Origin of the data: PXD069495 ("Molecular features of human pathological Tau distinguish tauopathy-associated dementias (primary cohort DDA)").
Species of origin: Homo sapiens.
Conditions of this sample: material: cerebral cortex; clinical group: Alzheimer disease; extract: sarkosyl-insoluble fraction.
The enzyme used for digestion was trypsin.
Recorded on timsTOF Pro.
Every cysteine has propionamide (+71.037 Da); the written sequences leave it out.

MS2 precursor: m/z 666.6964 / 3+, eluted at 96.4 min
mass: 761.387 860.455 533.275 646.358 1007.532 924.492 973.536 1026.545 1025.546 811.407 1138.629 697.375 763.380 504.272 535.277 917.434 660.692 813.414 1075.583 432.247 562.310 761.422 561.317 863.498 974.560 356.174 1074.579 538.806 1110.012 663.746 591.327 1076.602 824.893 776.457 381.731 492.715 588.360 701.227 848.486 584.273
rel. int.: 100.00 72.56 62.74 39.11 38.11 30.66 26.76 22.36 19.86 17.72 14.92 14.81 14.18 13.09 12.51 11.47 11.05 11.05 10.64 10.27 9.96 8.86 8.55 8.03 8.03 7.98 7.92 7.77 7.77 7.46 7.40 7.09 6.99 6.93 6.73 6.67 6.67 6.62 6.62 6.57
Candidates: {"YSPHVLNLTLVDLPGMTK": "secure"}
Modified residues: none
Calculated mass: 1997.0656 Da
Bonds covered: 8 of 17
Taxon: Homo sapiens
Order taken from the database: Y1-L6, P14-K18
Interpreted peaks: 504.272: b(9)-H2O^2+; 533.275: y(5); 561.317: int(PHVLN); 646.358: y(6); 660.692: p-H2O^3+; 697.375: b(6); 761.387: y(7); 811.407: b(7); 860.455: y(8); 924.492: b(8); 973.536: y(9); 1007.532: b(9)-H2O; 1025.546: b(9); 1026.545: b(9) iso1; 1074.579: y(10); 1075.583: y(10) iso1; 1138.629: b(10)